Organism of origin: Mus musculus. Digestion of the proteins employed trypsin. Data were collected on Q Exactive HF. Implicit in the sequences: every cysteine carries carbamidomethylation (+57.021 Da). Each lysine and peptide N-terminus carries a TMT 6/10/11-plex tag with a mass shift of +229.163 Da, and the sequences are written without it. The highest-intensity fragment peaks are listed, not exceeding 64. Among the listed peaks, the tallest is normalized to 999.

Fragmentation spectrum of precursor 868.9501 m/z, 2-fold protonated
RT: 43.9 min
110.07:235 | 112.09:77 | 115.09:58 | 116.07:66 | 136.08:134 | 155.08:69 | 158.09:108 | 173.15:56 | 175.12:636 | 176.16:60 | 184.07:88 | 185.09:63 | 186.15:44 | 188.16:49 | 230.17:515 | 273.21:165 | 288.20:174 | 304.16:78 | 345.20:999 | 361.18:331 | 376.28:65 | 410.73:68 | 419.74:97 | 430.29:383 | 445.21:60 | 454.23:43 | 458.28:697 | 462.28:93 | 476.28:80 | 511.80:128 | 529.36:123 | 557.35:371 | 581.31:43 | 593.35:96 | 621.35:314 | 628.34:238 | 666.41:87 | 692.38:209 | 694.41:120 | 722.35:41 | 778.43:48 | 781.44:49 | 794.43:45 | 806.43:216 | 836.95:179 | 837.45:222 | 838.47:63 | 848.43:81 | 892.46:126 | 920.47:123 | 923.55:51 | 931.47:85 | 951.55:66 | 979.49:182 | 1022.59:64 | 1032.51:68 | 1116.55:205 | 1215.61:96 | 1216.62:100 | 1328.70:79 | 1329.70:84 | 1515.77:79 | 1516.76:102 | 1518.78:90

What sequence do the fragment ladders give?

The precursor appears at m/z 868.9501 with charge 2+; its neutral mass is 1735.886 Da.

b fragments, read from the N-terminus, starting with one proton (1.007):
b1 345.20: +344.19 = D with the terminal +229.16
b2 458.28: +113.08 = L/I
b3 557.35: +99.07 = V
b4 694.41: +137.06 = H
b5 781.44: +87.03 = S
b6 838.47: +57.03 = G
b7 951.55: +113.08 = L/I
b8 1022.59: +71.04 = A
End of the b ladder to MH+ - H2O: 696.29 = a gap (residues unknown)

Result: DLVHSGLA[696.29], incomplete where a mass is shown. L is written for L/I.

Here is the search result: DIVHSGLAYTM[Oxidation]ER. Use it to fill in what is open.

Gap 696.29 -> YTM[Oxidation]ER (696.290)
Calculated mass 1735.877 Da; observed 1735.886 Da.

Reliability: 99%
Fragment matches: Imm-H at 110.07, Imm-R-NH3 at 112.09, Imm-Y at 136.08, y1-NH3 at 158.09, y1 at 175.12, tag ion at 230.17, y2 at 304.16, b1 at 345.20, b6-H2O++ at 410.73, b6++ at 419.74, a2 at 430.29, b2 at 458.28, b7++ at 476.28, b8++ at 511.80, a3 at 529.36, b3 at 557.35, a4 at 666.41, b4 at 694.41, y6-CH4SO at 722.35, b5 at 781.44, prec-CH4SO++ at 836.95, prec-CH4SO++ 13C at 837.45, b6 at 838.47, y8-CH4SO at 892.46, a7 at 923.55, b7 at 951.55, y9-CH4SO at 979.49, b8 at 1022.59, y10-CH4SO at 1116.55, y11-CH4SO at 1215.61, y11-CH4SO 13C at 1216.62, y12-CH4SO at 1328.70, y12-CH4SO 13C at 1329.70